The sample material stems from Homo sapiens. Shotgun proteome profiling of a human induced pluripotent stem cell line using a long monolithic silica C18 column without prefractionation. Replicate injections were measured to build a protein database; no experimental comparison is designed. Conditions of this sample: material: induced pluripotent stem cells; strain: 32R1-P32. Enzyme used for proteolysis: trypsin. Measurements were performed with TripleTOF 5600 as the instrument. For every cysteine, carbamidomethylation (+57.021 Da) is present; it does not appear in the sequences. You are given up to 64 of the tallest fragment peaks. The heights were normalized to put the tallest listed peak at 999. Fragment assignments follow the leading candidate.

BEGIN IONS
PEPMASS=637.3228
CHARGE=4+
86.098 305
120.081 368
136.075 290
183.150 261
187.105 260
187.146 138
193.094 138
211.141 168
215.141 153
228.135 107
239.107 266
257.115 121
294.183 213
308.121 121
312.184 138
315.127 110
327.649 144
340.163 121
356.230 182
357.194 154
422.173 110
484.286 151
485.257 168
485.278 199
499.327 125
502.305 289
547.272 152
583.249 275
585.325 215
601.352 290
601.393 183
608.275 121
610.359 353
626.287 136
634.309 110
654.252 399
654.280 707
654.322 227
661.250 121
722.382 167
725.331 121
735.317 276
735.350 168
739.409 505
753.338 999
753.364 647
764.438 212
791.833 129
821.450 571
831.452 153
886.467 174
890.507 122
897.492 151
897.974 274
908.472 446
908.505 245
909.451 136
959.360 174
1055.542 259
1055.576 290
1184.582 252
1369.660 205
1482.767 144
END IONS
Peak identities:
- 502.305: y4
- 764.438: y6
- 821.450: y7
- 908.472: y8
- 1055.542: y9
- 1184.582: y10
- 1369.660: y12
- 1482.767: y13
- 897.492: y16++
- 340.163: b3
- 583.249: b5
- 654.280: b6
- 327.649: b6++
- 753.364: b7
- 356.230: y3-H2O
- 485.278: y4-NH3
- 735.350: b7-H2O
- 626.287: a6
- 610.359: int(PLTLGQ)
- 86.098: immonium L/I
- 120.081: immonium F
- 136.075: immonium Y
ID: THTQDAVPLTLGQEFSGYVQQVK (confidence 99%)
Modified residues: none; Elemental formula: C113H176N30O37; Cleavages seen: 12 of 22; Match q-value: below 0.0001; Protein match: Fumarate hydratase, mitochondrial (FH, P07954); Organism: Homo sapiens; Measured neutral mass: 2545.262 Da